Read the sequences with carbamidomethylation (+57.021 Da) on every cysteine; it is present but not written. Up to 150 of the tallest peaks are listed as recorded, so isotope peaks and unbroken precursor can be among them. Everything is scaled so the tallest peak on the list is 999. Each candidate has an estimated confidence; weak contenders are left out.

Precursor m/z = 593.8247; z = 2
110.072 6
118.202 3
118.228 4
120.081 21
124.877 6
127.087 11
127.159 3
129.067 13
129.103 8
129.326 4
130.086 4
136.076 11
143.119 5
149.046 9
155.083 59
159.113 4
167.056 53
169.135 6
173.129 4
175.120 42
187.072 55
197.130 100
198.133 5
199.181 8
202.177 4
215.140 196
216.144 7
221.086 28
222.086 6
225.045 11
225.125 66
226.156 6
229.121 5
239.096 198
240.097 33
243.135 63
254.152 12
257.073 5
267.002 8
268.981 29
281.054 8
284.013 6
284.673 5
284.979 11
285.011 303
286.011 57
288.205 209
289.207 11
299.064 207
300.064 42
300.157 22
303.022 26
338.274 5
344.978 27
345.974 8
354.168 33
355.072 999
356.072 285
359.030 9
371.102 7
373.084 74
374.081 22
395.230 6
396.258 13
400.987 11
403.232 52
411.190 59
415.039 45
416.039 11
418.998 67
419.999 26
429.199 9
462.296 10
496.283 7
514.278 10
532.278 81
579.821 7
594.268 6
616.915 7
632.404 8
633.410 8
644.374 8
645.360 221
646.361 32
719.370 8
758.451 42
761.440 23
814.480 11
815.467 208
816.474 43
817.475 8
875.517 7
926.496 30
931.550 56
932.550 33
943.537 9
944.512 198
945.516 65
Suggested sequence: EIEGLLEN(+0.98)IR (prob. 99%)
PTMs: deamidation on N8; Precursor mass error: +9.0 ppm; Explained intensity: 34%; Measured neutral mass: 1185.635 Da; Stretches of unproven order: E1-I2
Labelled peaks:
175.120 y1
288.205 y2
403.232 y3
532.278 y4
645.360 y5
758.451 y6
815.467 y7
944.512 y8
243.135 b2
429.199 b4
926.496 y8-18
225.125 b2-18
354.168 b3-18
411.190 b4-18
215.140 a2
300.157 internal IEG
216.144 a2 iso1
289.207 y2 iso1
646.361 y5 iso1
816.474 y7 iso1
817.475 y7 iso2
945.516 y8 iso1

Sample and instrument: Source species: Homo sapiens. The enzyme used for digestion was trypsin. The technique used to fragment the peptides was HCD.